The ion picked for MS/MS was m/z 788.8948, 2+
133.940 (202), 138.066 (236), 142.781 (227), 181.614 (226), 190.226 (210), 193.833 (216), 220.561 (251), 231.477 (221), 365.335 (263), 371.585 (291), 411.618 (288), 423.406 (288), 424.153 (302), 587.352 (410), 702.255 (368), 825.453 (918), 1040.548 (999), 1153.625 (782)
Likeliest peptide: MYELNTHTGEIIR [0.90]
PTMs: none | Share of listed intensity explained: 51% | Cleavages seen: 4 of 12 | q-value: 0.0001 | Protein: Uncharacterized protein SAV1921 (SAV1921, Q99SW6) | Location: 112-124 | Species: Staphylococcus aureus
Annotation: 424.153 b(3), 587.352 y(5), 825.453 y(7), 1040.548 y(9), 1153.625 y(10)

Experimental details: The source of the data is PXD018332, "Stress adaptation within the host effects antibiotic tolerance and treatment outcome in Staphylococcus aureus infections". Sample from Staphylococcus aureus. The study asks how host-mediated stress (acidic pH, neutrophils, murine abscesses) and antibiotic treatment promote antibiotic-tolerant persisters in Staphylococcus aureus. Proteomics of insoluble protein fractions was used to link protein aggregation with dormancy and regrowth. Experimental condition: extract: insoluble protein fraction, trypsin digest. The protein sample was treated with trypsin for digestion. The mass spectrometer was Q Exactive.